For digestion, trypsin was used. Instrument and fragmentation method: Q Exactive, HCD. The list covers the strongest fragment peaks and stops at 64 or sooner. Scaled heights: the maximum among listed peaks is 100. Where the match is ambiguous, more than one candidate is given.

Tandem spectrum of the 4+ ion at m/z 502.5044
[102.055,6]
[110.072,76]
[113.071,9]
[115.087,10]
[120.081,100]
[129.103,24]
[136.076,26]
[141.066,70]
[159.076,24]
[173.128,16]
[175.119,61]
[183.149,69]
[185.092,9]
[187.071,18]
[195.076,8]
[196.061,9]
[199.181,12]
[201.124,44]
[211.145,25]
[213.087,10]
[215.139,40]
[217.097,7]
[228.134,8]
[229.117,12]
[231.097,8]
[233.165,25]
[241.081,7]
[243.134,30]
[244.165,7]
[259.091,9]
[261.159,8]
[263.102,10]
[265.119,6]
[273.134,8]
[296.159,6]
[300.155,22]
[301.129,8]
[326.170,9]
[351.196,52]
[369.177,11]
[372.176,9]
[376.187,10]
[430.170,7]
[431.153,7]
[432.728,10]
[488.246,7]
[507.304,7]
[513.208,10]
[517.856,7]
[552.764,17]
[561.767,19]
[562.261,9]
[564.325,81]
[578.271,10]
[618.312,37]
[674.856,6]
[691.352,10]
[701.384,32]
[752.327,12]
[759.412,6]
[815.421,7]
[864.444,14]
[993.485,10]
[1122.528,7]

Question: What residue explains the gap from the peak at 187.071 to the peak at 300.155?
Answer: Gap of 113.084 observed, consistent with residue mass 113.084 for leucine or isoleucine (L/I).

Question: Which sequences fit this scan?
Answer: {"ADLFDPIIEEYHGGFKR": "99%"}

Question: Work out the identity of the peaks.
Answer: 120.081 is Imm-F; 564.325 is y5; 110.072 is Imm-H; 183.149 is int PI-CO; 175.119 is y1; 351.196 is y6 2+; 201.124 is int DL-CO; 215.139 is int IE-CO; 618.312 is y10 2+; 701.384 is y6; 243.134 is int IE; 136.076 is Imm-Y; 233.165 is int LF-CO; 211.145 is int PI; 159.076 is a2; 300.155 is b3; 561.767 is y9 2+; 187.071 is b2; 552.764 is y9-H2O 2+; 864.444 is y7; 229.117 is int DL; 213.087 is int DP; 993.485 is y8; 376.187 is int DLF; 432.728 is y7 2+; 263.102 is int FD; 372.176 is int IEE; 326.170 is int DPI; 259.091 is int EE; 185.092 is int DP-CO; 273.134 is int YH-CO; 231.097 is int EE-CO; 261.159 is int LF; 301.129 is int YH; 488.246 is y8-H2O 2+; 241.081 is int EE-H2O; 507.304 is y4; 430.170 is int EYH; 1122.528 is y9; 674.856 is y11 2+; 102.055 is Imm-E

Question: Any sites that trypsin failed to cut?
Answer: n = 1; after K16.